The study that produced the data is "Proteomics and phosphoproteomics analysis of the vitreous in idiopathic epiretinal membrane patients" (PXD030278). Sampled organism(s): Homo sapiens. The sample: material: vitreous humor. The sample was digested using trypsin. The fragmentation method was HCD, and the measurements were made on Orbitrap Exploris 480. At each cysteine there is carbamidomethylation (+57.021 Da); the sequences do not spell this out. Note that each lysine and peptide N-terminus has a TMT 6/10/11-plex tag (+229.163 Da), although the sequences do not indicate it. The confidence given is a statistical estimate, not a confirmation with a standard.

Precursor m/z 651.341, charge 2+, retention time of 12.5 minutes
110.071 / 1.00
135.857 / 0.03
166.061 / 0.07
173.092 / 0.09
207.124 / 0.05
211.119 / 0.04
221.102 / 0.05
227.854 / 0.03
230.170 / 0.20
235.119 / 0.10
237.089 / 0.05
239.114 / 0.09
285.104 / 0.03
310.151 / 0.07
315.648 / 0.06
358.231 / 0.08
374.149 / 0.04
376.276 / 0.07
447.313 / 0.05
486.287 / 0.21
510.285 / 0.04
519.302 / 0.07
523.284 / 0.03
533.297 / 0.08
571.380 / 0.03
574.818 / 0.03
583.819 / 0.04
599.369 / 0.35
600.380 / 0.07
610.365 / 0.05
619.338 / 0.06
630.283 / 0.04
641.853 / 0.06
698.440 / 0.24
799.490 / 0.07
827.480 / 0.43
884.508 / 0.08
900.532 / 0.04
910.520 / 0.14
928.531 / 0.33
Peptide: QQLVETHM[+15.9949]A (firm)
Monoisotopic mass: 1300.6648 Da | Share of listed intensity explained: 79% | Bond coverage: 7 of 8 | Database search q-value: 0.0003 | From protein: Amyloid-beta precursor protein (APP, P05067) | Species: Homo sapiens | Observed mass: 1300.667 Da | Specificity: one end was not made by the enzyme | Residues whose order the peaks leave open: M8-A9
What each peak is: H immonium = 110.071, y2-64 = 173.092, internal TH-28 = 211.119, internal TH-18 = 221.102, whole tag = 230.170, y2 = 237.089, internal TH = 239.114, y3-64 = 310.151, b1 = 358.231, y3 = 374.149, b2 = 486.287, b7^2 = 533.297, a3 = 571.380, b3 = 599.369, parent-64^2 = 619.338, b4 = 698.440, a5 = 799.490, b5 = 827.480, a6 = 900.532, b6-18 = 910.520, b6 = 928.531